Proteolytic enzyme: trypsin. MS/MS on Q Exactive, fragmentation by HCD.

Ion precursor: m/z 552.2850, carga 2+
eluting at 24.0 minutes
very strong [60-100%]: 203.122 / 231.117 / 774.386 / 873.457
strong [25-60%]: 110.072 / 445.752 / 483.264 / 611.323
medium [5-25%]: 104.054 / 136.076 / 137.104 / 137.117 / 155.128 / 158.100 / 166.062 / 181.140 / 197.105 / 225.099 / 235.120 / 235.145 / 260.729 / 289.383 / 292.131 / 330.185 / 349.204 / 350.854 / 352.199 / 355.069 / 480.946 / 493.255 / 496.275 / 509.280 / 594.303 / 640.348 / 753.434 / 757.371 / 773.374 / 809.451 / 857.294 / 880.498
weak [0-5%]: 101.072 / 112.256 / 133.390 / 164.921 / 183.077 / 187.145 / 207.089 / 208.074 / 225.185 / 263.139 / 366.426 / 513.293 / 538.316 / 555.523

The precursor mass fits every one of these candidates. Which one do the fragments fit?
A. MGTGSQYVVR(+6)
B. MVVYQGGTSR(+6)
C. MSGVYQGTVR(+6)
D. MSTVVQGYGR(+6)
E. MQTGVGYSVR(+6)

B, that is, MVVYQGGTSR(+6). Matched b and y ions per candidate: 1 for A, 7 for B, 1 for C, 1 for D and 1 for E.

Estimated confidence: firm, 99%
Annotation:
| m/z | ion |
|---|---|
| 101.072 | imm(Q) |
| 104.054 | imm(M) |
| 136.076 | imm(Y) |
| 181.140 | y1 |
| 203.122 | a2 |
| 231.117 | b2 |
| 235.145 | internal VY-28 |
| 263.139 | internal VY |
| 292.131 | internal YQ |
| 330.185 | b3 |
| 483.264 | y5 |
| 611.323 | y6 |
| 774.386 | y7 |
| 873.457 | y8 |